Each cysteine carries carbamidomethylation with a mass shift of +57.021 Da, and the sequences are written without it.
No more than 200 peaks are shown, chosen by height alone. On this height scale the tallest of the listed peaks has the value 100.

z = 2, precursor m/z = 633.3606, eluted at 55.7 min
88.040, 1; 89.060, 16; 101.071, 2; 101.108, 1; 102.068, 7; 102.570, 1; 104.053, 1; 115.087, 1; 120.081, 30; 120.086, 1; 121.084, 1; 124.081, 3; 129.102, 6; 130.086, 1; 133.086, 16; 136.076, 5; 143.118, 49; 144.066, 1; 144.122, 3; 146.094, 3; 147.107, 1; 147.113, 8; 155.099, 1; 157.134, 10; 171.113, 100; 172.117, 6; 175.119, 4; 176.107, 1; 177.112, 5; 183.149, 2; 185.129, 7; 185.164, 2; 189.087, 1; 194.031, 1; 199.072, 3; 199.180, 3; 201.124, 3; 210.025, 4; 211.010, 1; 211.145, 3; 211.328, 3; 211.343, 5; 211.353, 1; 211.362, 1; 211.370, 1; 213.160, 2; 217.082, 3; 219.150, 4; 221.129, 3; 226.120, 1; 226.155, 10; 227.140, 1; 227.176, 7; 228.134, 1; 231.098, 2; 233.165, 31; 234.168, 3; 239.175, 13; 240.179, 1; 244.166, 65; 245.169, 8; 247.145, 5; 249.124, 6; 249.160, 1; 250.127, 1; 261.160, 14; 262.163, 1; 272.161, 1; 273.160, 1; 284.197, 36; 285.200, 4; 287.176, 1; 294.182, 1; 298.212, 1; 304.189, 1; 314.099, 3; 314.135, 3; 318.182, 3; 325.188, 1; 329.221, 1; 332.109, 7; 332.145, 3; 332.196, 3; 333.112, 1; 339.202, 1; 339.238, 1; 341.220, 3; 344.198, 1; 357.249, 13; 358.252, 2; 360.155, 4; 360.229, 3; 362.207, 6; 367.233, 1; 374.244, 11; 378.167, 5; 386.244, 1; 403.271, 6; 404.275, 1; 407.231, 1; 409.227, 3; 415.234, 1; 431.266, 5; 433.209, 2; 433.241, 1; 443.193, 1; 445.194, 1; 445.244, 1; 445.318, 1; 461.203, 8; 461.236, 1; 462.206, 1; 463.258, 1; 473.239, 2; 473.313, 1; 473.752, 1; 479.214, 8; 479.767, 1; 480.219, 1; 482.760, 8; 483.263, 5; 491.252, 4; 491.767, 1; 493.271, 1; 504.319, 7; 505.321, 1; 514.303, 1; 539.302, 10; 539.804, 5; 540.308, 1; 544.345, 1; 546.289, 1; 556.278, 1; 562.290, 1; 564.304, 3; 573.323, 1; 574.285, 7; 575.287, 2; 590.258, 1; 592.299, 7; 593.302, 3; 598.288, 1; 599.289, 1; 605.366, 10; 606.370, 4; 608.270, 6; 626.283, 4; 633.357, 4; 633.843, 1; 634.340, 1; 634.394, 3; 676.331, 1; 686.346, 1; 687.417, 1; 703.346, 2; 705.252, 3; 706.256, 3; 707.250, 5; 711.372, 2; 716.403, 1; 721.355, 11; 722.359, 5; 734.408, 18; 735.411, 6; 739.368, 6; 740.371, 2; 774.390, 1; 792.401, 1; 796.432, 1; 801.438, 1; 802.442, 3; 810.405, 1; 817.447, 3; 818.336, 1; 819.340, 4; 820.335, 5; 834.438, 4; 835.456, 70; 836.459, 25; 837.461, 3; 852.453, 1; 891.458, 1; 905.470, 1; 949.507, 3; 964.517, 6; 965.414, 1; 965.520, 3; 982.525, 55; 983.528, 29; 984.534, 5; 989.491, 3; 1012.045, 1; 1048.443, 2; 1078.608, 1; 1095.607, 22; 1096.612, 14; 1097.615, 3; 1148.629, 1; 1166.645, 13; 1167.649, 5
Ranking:
1) VALFTETFLPK 99%
Elemental formula: C62H96N12O16 | Calculated mass: 1264.7067 Da | Bonds covered: 10 of 10 | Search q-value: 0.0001 | Source protein: Slr0384 protein (slr0384, Q55598) | Location: 34-44 | Protein's organism: Synechocystis sp. | Order not shown by the fragments: none
Assignments: y1 at 147.11, y2 at 244.17, y3 at 357.25, y4 at 504.32, y5 at 605.37, y6 at 734.41, y7 at 835.46, y8 at 982.53, y8^2+ at 491.77, y9 at 1095.61, y10 at 1166.65, b2 at 171.11, b3 at 284.20, b4 at 431.27, y1-H2O at 129.10, y1-NH3 at 130.09, y2-H2O at 226.16, y2-NH3 at 227.14, y3-H2O at 339.24, y5-H2O^2+ at 294.18, y6-H2O at 716.40, y7-H2O at 817.45, y7-H2O^2+ at 409.23, y8-H2O at 964.52, y8-H2O^2+ at 482.76, y9-H2O^2+ at 539.30, y10-H2O at 1148.63, b5-H2O at 514.30, b8-H2O at 891.46, a2 at 143.12, a4 at 403.27, prec^2+ at 633.36, AL-CO internal at 157.13, LP-CO internal at 183.15, AL internal at 185.13, LP internal at 211.15, FT-CO internal at 221.13, TE internal at 231.10, LF-CO internal at 233.17, FT internal at 249.12, LF internal at 261.16, TET-H2O internal at 314.14, TET internal at 332.15, ALF internal at 332.20, LFT-H2O internal at 344.20, FTE-H2O internal at 360.16, LFT internal at 362.21, FTE internal at 378.17, FTET internal at 479.21, LFTE internal at 491.25, imm(K) at 101.11, imm(F) at 120.08, imm(F) isotope at 121.08, a2 isotope at 144.12, b2 isotope at 172.12, LF-CO internal isotope at 234.17, y2 isotope at 245.17, FT internal isotope at 250.13, LF internal isotope at 262.16, b3 isotope at 285.20, y3 isotope at 358.25, a4 isotope at 404.28, FTET internal isotope at 480.22, y8-H2O^2+ isotope at 483.26, y4 isotope at 505.32, y9-H2O^2+ isotope at 539.80, y9-H2O^2+ 2nd isotope at 540.31, y5 isotope at 606.37, y6 isotope at 735.41, y7 isotope at 836.46, y7 2nd isotope at 837.46, y8-H2O isotope at 965.52, y8 isotope at 983.53, y8 2nd isotope at 984.53, y9 isotope at 1096.61, y9 2nd isotope at 1097.62, y10 isotope at 1167.65

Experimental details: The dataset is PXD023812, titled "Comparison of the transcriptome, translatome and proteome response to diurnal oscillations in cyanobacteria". Taxon: Synechocystis sp. PCC 6803 substr. GT-I. Recorded for this sample: strain: PCC 6803 substrain GT-I; material: cells; medium: BG-11; setting: turbidostat photobioreactor, artificial day-night light regime, 7% CO2. The protein sample was treated with trypsin for digestion. Spectra from Q Exactive HF, fragmentation method HCD.